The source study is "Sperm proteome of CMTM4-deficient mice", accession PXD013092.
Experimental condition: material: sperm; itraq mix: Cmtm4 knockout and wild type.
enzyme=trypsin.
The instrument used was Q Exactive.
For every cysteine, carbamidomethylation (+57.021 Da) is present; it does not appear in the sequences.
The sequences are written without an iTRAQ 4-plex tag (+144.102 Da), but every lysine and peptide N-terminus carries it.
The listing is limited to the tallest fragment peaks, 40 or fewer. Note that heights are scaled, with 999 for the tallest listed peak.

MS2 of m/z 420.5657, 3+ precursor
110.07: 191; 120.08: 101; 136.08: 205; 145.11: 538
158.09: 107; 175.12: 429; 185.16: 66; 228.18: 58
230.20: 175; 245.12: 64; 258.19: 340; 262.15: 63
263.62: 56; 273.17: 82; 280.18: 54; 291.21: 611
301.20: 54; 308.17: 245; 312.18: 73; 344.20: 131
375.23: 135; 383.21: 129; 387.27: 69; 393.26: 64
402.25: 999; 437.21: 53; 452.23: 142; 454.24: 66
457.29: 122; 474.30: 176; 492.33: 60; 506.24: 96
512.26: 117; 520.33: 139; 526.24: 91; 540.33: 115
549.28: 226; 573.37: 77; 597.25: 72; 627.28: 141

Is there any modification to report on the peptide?
No, none to report.

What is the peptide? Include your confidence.
YLVIDEAHR (confident)

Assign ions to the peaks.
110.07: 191 imm. H; 120.08: 101 ?; 136.08: 205 imm. Y; 145.11: 538 cleaved tag
158.09: 107 y1-NH3; 175.12: 429 y1; 185.16: 66 ?; 228.18: 58 ?
230.20: 175 ?; 245.12: 64 ?; 258.19: 340 ?; 262.15: 63 ?
263.62: 56 ?; 273.17: 82 ?; 280.18: 54 a1; 291.21: 611 ?
301.20: 54 ?; 308.17: 245 b1; 312.18: 73 y2; 344.20: 131 ?
375.23: 135 ?; 383.21: 129 y3; 387.27: 69 ?; 393.26: 64 a2
402.25: 999 ?; 437.21: 53 ?; 452.23: 142 ?; 454.24: 66 ?
457.29: 122 ?; 474.30: 176 ?; 492.33: 60 a3; 506.24: 96 ?
512.26: 117 y4; 520.33: 139 b3; 526.24: 91 ?; 540.33: 115 ?
549.28: 226 ?; 573.37: 77 ?; 597.25: 72 ?; 627.28: 141 y5